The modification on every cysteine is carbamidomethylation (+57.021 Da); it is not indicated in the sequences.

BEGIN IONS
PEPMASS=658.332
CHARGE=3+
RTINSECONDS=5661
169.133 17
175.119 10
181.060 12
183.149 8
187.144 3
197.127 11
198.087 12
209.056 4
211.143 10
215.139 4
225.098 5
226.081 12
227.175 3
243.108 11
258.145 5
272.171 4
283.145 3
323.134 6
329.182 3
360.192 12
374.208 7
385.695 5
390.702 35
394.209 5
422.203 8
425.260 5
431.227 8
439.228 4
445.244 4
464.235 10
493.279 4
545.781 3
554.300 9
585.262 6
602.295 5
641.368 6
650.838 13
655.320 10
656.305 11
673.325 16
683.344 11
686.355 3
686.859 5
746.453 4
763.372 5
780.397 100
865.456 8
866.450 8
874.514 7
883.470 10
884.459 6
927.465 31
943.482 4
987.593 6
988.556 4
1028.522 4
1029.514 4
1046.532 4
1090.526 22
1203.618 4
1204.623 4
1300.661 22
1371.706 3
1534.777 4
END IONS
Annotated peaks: 175.12 (y1 +R), 425.26 (y3 +LH), 554.30 (y4 +E), 683.34 (y5 +E), 780.40 (y6 +P), 390.70 (y6^2+), 927.47 (y7 +F), 464.24 (y7^2+), 1090.53 (y8 +Y), 1203.62 (y9 +L), 1300.66 (y10 +P), 650.84 (y10^2+), 1371.71 (y11 +A), 686.36 (y11^2+), 1534.78 (y12 +Y), 243.11 (b2 +QN), 439.23 (b4 +PV), 602.30 (b5 +Y), 673.33 (b6 +A), 883.47 (b8 +PL), 1046.53 (b9 +Y), 763.37 (y6-17), 225.10 (b2-18), 226.08 (b2-17), 323.13 (b3-17), 422.20 (b4-17), 585.26 (b5-17), 655.32 (b6-18), 656.31 (b6-17), 865.46 (b8-18), 866.45 (b8-17), 1028.52 (b9-18), 1029.51 (b9-17), 169.13 (internal-PV-28), 183.15 (internal-PL-28), 197.13 (internal-PV), 211.14 (internal-PL), 360.19 (internal-PVY), 374.21 (internal-PLY), 431.23 (internal-PVYA), 445.24 (internal-YAPL), 641.37 (internal-PVYAPL), 686.86 (y11^2+ 13C), 1204.62 (y9 13C)
Proposed sequence: QNPVYAPLYFPEELHR [0.99]
PTMs: none
Bonds covered: 12 of 15
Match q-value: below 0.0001
Neutral mass: 1971.974 Da
Residues whose order the peaks leave open: Q1-N2, P3-V4, L14-H15

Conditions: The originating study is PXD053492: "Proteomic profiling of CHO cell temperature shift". Sample source (organism): Cricetulus griseus. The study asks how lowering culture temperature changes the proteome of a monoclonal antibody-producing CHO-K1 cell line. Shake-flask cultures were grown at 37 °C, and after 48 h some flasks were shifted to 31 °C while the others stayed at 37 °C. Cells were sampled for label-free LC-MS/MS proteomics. The sample: strain: CHO-K1 (monoclonal antibody producing); material: cells; medium: SFM-II; treatment: temperature shift to 31 °C. Proteins were subjected to digestion with trypsin. MS instrument: Orbitrap Eclipse | fragmentation: HCD.